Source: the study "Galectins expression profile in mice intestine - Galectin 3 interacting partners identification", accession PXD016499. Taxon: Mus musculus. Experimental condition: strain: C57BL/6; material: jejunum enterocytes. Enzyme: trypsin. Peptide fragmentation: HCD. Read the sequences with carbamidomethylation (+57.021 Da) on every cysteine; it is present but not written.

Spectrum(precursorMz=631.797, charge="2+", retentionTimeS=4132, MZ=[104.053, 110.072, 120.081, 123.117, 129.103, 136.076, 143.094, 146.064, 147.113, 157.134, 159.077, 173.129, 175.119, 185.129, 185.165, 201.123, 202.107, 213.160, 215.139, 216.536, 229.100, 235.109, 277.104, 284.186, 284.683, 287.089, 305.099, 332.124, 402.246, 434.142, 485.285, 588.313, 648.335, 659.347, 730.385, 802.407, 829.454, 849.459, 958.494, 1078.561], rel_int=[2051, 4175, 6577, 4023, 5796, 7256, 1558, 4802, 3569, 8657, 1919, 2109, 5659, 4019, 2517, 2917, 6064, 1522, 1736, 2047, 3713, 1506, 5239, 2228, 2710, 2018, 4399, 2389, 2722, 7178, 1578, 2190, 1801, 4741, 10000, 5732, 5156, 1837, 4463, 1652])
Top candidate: (ac)-MMEVAAADVQR
Probability: 80%
Observed mass: 1261.579 Da
Peak identities: {"104.05": "imm M", "146.06": "a1", "175.12": "y1", "277.10": "a2", "287.09": "b2-H2O", "305.10": "b2", "402.25": "y3", "434.14": "b3", "588.31": "y5", "659.35": "y6", "730.39": "y7", "829.45": "y8", "958.49": "y9"}